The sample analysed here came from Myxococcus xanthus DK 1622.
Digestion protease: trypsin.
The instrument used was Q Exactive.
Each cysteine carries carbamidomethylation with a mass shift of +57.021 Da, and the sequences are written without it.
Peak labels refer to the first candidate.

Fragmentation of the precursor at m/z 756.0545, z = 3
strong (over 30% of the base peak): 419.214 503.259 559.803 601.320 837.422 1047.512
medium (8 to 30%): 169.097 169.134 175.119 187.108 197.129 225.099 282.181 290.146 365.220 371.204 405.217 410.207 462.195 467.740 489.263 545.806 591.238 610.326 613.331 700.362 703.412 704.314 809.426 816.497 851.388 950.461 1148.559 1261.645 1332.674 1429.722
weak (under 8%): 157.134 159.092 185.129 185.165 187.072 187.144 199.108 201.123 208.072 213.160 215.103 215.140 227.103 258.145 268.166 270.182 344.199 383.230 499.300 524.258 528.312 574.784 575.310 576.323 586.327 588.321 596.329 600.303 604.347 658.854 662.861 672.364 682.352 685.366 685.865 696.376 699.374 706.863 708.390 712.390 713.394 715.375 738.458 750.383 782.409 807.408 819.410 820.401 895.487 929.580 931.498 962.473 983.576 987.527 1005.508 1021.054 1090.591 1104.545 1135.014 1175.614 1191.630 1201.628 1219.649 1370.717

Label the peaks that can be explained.
y1 (175.119) | y2 (290.146) | y4 (462.195) | y5 (591.238) | y7 (851.388) | y8 (950.461) | y9 (1047.512) | y9²⁺ (524.258) | y10 (1148.559) | y10²⁺ (574.784) | y11 (1261.645) | y12 (1332.674) | y13 (1429.722) | y13²⁺ (715.375) | b3 (371.204) | b5 (613.331) | b6 (700.362) | b7 (837.422) | b7²⁺ (419.214) | b8²⁺ (467.740) | b9 (1005.508) | b9²⁺ (503.259) | b10²⁺ (559.803) | b11 (1219.649) | b11²⁺ (610.326) | b12²⁺ (658.854) | b13²⁺ (708.390) | b17²⁺ (931.498) | y13-NH3²⁺ (706.863) | b6-H2O (682.352) | b7-H2O (819.410) | b7-NH3 (820.401) | b7-H2O²⁺ (410.207) | b11-H2O (1201.628) | b11-H2O²⁺ (601.320) | b13-H2O²⁺ (699.374) | a6 (672.364) | a7 (809.426) | precursor-NH3³⁺ (750.383) | AL-CO internal (157.134) | PA internal (169.097) | PV-CO internal (169.134) | AL internal (185.129) | EG internal (187.072) | VD-CO internal (187.108) | LT-CO internal (187.144) | PV internal (197.129) | TP internal (199.108) | VD internal (215.103) | LT internal (215.140) | SH internal (225.099) | PAL internal (282.181) | PVF internal (344.199) | PALT internal (383.230) | PVFLE internal (586.327)

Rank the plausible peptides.
1. RVDLESHPALTPVFLEGDDR - 0.99

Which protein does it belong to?
Response regulator/GGDEF/GAF domain protein (MXAN_5053, Q1D2B5), residues 543 to 562.

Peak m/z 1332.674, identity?
The peak at m/z 1332.674 comes from y12, that is, the last 12 residues (ALTPVFLEGDDR), charge 1+.

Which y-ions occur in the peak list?
y1, y2, y4, y5, y7, y8, y9, y10, y11, y12 and y13.